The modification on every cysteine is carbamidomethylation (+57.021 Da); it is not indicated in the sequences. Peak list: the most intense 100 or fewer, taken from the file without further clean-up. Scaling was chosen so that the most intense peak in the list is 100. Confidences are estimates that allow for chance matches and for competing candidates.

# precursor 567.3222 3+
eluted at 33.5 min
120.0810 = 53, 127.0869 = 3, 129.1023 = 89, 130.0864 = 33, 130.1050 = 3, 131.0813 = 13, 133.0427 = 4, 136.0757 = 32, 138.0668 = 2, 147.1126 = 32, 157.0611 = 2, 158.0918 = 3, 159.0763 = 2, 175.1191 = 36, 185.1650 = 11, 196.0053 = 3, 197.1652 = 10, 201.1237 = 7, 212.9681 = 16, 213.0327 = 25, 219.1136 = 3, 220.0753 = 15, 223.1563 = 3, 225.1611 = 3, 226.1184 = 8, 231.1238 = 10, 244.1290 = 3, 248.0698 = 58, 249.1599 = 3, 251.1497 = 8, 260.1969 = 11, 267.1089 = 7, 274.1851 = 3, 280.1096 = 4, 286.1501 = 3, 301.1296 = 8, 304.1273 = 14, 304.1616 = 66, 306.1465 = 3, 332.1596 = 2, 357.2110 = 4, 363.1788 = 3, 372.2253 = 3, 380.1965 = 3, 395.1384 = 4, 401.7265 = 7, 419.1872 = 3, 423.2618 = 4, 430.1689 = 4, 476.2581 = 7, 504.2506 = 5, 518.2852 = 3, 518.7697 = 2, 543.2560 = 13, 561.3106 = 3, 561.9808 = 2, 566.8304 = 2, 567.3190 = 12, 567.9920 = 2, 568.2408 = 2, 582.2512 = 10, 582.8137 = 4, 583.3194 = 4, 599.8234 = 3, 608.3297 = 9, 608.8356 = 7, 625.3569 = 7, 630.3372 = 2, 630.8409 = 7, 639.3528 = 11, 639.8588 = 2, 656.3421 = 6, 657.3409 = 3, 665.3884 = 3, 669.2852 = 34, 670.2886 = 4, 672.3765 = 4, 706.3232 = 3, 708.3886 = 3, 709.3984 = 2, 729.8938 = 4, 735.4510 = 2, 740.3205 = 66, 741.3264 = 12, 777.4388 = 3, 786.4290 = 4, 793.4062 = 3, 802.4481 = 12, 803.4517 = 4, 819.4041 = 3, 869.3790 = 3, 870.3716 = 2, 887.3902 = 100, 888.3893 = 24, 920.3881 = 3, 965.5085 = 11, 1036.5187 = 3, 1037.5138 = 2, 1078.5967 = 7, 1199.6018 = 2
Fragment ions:
* 129.1023 = y1-H2O
* 130.0864 = y1-NH3
* 136.0757 = imm Y
* 147.1126 = y1
* 543.2560 = internal-LYHE
* 802.4481 = y6
* 567.3190 = precursor 3+
* 639.3528 = b10 2+
* 965.5085 = y7
* 260.1969 = y2
* 608.3297 = y9 2+
* 1078.5967 = y8
* 608.8356 = y9 2+ M+1
* 630.8409 = b10-NH3 2+
* 401.7265 = y6 2+
* 786.4290 = y12 2+
* 583.3194 = b9 2+ M+1
* 803.4517 = y6 M+1
* 357.2110 = b3
* 672.3765 = y10 2+
* 430.1689 = internal-YHE
* 729.8938 = y11 2+
* 423.2618 = y3
* 582.8137 = b9 2+
* 777.4388 = b12 2+
* 665.3884 = y5
* 130.1050 = y1-H2O M+1
* 225.1611 = b2-NH3
* 561.3106 = precursor-H2O 3+
* 518.2852 = b8 2+
* 599.8234 = y9-NH3 2+
* 639.8588 = b10 2+ M+1
* 735.4510 = b6
Peptide matches:
- KIDKHLYHELYLK - 0.99
Molecular formula: C81H126N20O20 | Precursor mass error: -0.6 ppm | Bond coverage: 12 of 12 | Source protein: Ribosomal protein L19 (DPMN_022613, A0A9D4NQE4) | Location: 114-126 | Protein's organism: Dreissena polymorpha | Residues the ladder does not order: none

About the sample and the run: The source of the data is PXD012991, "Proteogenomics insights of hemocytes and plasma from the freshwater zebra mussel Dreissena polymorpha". Organism: Dreissena polymorpha. Cleaved with trypsin. Instrument for these spectra: Q Exactive.